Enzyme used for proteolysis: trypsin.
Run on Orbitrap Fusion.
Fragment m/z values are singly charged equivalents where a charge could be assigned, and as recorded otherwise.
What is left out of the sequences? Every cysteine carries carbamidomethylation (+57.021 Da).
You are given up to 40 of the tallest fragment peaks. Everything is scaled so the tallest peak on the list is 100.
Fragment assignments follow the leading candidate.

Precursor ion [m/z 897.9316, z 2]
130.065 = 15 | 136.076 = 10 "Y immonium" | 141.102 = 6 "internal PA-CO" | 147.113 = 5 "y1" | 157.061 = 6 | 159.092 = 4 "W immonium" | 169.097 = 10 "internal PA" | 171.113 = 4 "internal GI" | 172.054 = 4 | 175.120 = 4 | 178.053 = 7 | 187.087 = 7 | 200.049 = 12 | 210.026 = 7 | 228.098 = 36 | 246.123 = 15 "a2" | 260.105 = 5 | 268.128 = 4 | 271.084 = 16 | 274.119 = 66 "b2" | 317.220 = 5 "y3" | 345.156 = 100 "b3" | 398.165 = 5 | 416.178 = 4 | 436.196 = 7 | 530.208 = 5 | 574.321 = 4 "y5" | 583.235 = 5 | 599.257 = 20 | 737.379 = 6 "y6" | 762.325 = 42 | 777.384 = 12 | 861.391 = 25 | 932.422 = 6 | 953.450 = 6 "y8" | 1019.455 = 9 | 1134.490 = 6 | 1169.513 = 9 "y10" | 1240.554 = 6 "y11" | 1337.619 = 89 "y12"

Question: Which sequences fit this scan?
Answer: SWALPASESEYQEGIK, confident

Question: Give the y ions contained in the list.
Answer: y1, y3, y5, y6, y8, y10, y11 and y12.

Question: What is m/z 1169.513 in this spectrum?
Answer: Peak m/z 1169.513 -> y10: the last 10 residues (SESEYQEGIK), charge 1+.

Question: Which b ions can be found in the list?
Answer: b2 and b3.

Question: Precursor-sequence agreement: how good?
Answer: Taking 897.9309 as the calculated m/z, the error equals +0.8 ppm.